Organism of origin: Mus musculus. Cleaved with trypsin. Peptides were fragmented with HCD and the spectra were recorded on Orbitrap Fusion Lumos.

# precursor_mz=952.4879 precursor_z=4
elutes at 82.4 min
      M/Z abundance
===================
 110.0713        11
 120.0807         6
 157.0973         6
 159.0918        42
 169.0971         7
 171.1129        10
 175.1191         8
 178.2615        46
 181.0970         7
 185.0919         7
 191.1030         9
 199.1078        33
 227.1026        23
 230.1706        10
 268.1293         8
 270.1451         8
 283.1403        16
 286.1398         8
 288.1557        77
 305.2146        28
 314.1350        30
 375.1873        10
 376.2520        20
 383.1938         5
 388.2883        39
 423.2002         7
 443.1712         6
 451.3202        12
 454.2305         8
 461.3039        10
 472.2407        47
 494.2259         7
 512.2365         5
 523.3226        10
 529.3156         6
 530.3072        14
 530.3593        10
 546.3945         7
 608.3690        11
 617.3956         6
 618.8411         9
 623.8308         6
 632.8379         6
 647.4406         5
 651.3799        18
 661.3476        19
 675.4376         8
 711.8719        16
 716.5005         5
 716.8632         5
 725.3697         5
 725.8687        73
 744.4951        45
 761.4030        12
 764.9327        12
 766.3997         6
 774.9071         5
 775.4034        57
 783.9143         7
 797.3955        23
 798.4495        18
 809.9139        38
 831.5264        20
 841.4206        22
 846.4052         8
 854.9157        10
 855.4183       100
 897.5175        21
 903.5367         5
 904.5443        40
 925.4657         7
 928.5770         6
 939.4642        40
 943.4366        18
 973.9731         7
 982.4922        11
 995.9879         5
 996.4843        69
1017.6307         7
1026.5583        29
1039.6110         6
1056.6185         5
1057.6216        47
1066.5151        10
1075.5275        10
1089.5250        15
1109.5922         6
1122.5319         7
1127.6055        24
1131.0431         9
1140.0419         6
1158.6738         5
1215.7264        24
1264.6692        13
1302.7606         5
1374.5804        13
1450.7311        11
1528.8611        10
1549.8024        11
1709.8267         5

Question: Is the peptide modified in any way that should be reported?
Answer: Yes, the peptide has a TMTpro tag on the N-terminus, carbamidomethylation on C12 and a TMTpro tag on K24.

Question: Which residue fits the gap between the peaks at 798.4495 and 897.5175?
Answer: Gap: 99.0680 | Match: valine (V) | Residue mass: 99.0684

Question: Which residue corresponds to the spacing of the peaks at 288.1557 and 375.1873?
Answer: Observed difference: 87.0316. Matching residue: serine (S). Residue mass: 87.0320.

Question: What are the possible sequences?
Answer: (+304.21)-AFQFVETHGEVC(+57.02)PANWTPESPTIK(+304.21)PSPTA [confident]

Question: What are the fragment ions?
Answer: 855.4183 is b12^2, 288.1557 is y3, 725.8687 is b10^2, 996.4843 is b15^2, 775.4034 is b11^2, 472.2407 is y5, 744.4951 is internal PTIK(+304.21), 159.0918 is W immonium, 904.5443 is y6, 939.4642 is b14^2, 199.1078 is internal TP, 314.1350 is internal PES, 1026.5583 is b6, 305.2146 is tag ion, 1127.6055 is b7, 1215.7264 is y9, 227.1026 is internal PE, 897.5175 is b5, 376.2520 is b1, 661.3476 is b9^2, 798.4495 is b4, 651.3799 is b3, 283.1403 is internal PAN, 1089.5250 is b16^2, 1264.6692 is b8, 764.9327 is y12^2, 1450.7311 is b10, 110.0713 is H immonium, 608.3690 is y9^2, 1549.8024 is b11, 1528.8611 is y12, 523.3226 is b2, 530.3593 is internal K(+304.21)P, 375.1873 is y4, 171.1129 is internal TP-28, 1131.0431 is b17-18^2, 191.1030 is y2, 270.1451 is y3-18, 286.1398 is internal GEV, 454.2305 is y5-18, 268.1293 is internal GEV-18, 181.0970 is internal TP-18, 1017.6307 is y7, 169.0971 is internal PA, 185.0919 is internal SP, 546.3945 is internal IK(+304.21), 423.2002 is internal FQF, 1109.5922 is b7-18, 632.8379 is b8^2, 766.3997 is b11-18^2, 928.5770 is internal PTIK(+304.21)PS, 1140.0419 is b17^2, 443.1712 is internal C(+57.02)PAN, 617.3956 is internal K(+304.21)PS, 157.0973 is internal SP-28, 120.0807 is F immonium, 623.8308 is b8-18^2, 1709.8267 is b12, 512.2365 is internal PESPT, 1302.7606 is y10, 383.1938 is internal PSPT, 716.8632 is b10-18^2, 647.4406 is internal TIK(+304.21)

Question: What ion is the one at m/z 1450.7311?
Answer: Peak at m/z 1450.7311, assigned b10: the first 10 residues (AFQFVETHGE), charge 1+.